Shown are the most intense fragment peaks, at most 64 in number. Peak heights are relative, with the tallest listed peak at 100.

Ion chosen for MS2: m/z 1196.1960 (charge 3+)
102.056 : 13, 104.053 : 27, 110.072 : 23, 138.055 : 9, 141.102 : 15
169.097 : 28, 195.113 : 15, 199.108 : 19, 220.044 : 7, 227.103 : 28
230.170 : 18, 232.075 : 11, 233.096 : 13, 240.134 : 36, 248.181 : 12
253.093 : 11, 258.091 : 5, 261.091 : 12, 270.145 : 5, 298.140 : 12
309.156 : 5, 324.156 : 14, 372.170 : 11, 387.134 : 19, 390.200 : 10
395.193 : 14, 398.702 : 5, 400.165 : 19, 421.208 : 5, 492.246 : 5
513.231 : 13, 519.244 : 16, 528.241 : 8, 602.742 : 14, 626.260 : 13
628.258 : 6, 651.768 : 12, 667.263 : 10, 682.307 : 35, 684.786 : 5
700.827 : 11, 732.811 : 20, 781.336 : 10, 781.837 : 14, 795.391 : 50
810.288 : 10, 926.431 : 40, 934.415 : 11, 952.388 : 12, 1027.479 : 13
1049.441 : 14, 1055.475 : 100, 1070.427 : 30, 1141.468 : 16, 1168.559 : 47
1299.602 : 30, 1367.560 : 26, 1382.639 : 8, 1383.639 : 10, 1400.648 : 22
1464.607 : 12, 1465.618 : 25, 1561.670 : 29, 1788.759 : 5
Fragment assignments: 513.231 y4, 628.258 y5, 1070.427 y9, 1141.468 y10, 1367.560 y12, 1464.607 y13, 732.811 y13²⁺, 1561.670 y14, 781.336 y14²⁺, 390.200 b1, 519.244 b2, 682.307 b3, 795.391 b4, 926.431 b5, 1055.475 b6, 1168.559 b7, 1299.602 b8, 1400.648 b9, 1382.639 b9-H2O, 1027.479 a6, 141.102 internal-PA-CO, 169.097 internal-PA, 195.113 internal-PP, 199.108 internal-TP, 227.103 internal-PE, 232.075 internal-AC[Carbamidomethyl], 233.096 internal-MT, 240.134 internal-PAA, 253.093 internal-DH, 258.091 internal-C[Carbamidomethyl]P, 261.091 internal-ME, 270.145 internal-TPA, 298.140 internal-PEA, 324.156 internal-PEP, 387.134 internal-C[Carbamidomethyl]PE, 395.193 internal-PPEA, 400.165 internal-PAAC[Carbamidomethyl], 421.208 internal-PEPP, 492.246 internal-PPPEA, 626.260 internal-PAAC[Carbamidomethyl]PE, 102.056 imm(E), 104.053 imm(M), 110.072 imm(H), 230.170 tag ion, 781.837 y14²⁺ iso1, 1383.639 b9-H2O iso1
Best candidate: [TMT6plex]-C[Carbamidomethyl]EYLMELMTPAAC[Carbamidomethyl]PEPPPEAPTEDDHDEL
Est. probability: 99%
Molecular formula: C150[13C]4H233N34[15N]O55S4; Calculated monoisotopic mass: 3585.5499 Da; Precursor mass error: +4.5 ppm; Explained intensity: 84%; Cleavages seen: 16 of 28; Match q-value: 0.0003; Neutral mass: 3585.566 Da; Order not shown by the fragments: P10-E15, P18-E19, P21-D24, H26-L29

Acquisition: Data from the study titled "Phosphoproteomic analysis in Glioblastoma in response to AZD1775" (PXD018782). The sample material stems from Homo sapiens. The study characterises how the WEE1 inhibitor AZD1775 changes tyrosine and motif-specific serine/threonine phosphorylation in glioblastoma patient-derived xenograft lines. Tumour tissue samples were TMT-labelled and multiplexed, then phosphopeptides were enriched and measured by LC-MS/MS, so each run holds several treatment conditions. Proteins were proteolysed with trypsin. Dissociation method: HCD.